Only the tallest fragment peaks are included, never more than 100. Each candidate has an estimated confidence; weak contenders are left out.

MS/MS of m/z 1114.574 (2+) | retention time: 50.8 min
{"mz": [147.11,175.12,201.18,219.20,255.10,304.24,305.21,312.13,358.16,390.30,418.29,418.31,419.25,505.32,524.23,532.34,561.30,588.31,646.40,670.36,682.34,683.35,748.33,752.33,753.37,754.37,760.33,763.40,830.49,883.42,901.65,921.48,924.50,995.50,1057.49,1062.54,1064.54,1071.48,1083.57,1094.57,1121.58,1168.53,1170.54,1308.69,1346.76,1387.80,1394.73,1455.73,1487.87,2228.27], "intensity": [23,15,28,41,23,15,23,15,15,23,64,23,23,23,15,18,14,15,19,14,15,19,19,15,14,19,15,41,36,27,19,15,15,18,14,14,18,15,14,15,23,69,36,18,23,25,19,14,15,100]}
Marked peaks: y(1) at 175.12, intact tag at 305.21, a(1) at 390.30, y(5) at 682.34, y(6) at 753.37, b(4) at 763.40, b(6) at 921.48, y(8) at 995.50, b(10) at 1346.76, y(12) at 1394.73
Interpretation: (+304.21)-LSEEASQALIEAYVNMR
Estimated confidence: very strong
Elemental formula: C89[13C]7H158N25[15N]O32S; Calculated monoisotopic mass: 2227.1461 Da; Explained intensity: 18%; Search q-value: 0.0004; Precursor neutral mass: 2227.133 Da; Residues whose order the peaks leave open: L1-E4, Q7-L9, Y13-M16

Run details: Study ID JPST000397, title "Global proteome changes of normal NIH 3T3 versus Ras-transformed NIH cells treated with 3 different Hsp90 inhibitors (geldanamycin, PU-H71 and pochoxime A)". The sample under study is from Mus musculus. Experimental condition: material: cultured fibroblast cells; time: 24 h treatment; medium: DMEM with 10% fetal bovine serum; mixed in run: normal NIH-3T3 and Ras-transformed NIH-3T3 cells treated with vehicle (DMSO), geldanamycin, PU-H71 or pochoxime A. The peptides come from proteins digested with trypsin. Note that the instrument was TripleTOF 5600.